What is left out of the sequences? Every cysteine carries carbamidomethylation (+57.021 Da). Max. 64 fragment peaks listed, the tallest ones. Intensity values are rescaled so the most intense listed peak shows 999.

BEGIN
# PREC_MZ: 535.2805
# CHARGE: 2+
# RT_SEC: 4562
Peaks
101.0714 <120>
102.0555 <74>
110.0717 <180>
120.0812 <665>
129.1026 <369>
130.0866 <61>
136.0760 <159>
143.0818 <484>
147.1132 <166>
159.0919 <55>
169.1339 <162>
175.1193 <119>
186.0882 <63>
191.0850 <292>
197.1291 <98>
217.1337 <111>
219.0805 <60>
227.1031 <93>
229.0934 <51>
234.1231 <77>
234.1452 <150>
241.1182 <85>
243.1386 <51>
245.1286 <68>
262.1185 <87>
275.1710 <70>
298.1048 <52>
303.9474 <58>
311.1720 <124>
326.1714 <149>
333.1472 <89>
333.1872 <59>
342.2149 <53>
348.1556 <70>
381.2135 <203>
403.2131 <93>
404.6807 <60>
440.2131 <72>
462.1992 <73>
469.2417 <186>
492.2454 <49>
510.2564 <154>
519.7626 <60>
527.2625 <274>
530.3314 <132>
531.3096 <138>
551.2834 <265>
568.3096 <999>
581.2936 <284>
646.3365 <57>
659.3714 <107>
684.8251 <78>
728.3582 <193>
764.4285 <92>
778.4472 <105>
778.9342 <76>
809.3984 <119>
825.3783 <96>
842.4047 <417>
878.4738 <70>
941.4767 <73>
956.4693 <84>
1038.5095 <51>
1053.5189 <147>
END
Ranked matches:
1. [Gln->pyro-Glu]-QGELEAALQK - fairly high
Chemical formula: C46H76N12O17
Calculated mass: 1068.5451 Da
Precursor mass error: +1.2 ppm
Bonds covered: 5 of 9
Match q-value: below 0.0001
Neutral mass: 1068.546 Da
Order not shown by the fragments: Q1-E3, A6-L8
Fragment matches:
immonium Q	101.07
immonium E	102.06
y1-18	129.10
y1-17	130.09
y1	147.11
y2	275.17
b3	298.10
y5	530.33
y6	659.37
Further peaks fit a co-eluting peptide: KNPEVPVNFAEFSK (3+, m/z 535.95): y2 234.15, y3 381.21, b4 469.24, y4 510.26, b5 568.31, y5 581.29, y6 728.36, b7 764.43, y7 842.40, b8 878.47, y8 941.48

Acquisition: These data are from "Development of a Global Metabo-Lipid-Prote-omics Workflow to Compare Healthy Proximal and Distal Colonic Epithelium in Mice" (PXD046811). Species: Mus musculus. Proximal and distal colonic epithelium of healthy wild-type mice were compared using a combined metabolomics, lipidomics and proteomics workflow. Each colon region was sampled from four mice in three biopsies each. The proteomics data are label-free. Proteolytic enzyme: trypsin. Acquisition: HCD on Q Exactive HF-X.